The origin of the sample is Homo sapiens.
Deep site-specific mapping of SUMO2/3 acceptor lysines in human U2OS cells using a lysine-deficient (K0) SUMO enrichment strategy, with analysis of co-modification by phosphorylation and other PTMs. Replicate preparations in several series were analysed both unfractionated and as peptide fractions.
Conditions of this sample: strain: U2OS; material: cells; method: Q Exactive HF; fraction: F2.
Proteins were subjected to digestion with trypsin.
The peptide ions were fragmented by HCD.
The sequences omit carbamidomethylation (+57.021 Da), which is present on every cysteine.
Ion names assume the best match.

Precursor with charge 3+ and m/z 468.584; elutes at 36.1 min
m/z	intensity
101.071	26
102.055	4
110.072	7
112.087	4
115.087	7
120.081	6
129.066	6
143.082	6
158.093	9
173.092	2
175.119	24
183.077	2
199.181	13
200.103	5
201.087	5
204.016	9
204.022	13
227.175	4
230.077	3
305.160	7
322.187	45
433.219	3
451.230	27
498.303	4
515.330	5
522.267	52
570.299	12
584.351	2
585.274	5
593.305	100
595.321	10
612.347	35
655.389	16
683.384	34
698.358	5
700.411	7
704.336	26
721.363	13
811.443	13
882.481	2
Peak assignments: {"175.12": "y1 +R", "322.19": "y2 +F", "451.23": "y3 +E", "522.27": "y4 +A", "593.31": "y5 +A", "721.36": "y6 +Q", "227.18": "b2 +LL", "498.30": "b4 +RD", "612.35": "b5 +N", "683.38": "b6 +A", "811.44": "b7 +Q", "882.48": "b8 +A", "158.09": "y1-NH3", "305.16": "y2-NH3", "433.22": "y3-H2O", "704.34": "y6-NH3", "595.32": "b5-NH3", "199.18": "a2", "584.35": "a5", "655.39": "a6", "115.09": "int(AA-CO)", "143.08": "int(AA)", "173.09": "int(AE-CO)", "183.08": "int(AE-H2O)", "200.10": "int(AQ)", "201.09": "int(AE)", "230.08": "int(DN)", "101.07": "Imm-Q", "102.06": "Imm-E", "112.09": "Imm-R-NH3", "120.08": "Imm-F"}
Peptide call: LLRDNAQAAEFR
ID confidence: 0.99
Modifications: none
Calculated monoisotopic mass: 1402.7317 Da
Bond coverage: 9 of 11
From protein: Zinc finger protein 251 (ZNF251, Q9BRH9)
Location: 123-134
Precursor neutral mass: 1402.730 Da
Residues the ladder does not order: R3-D4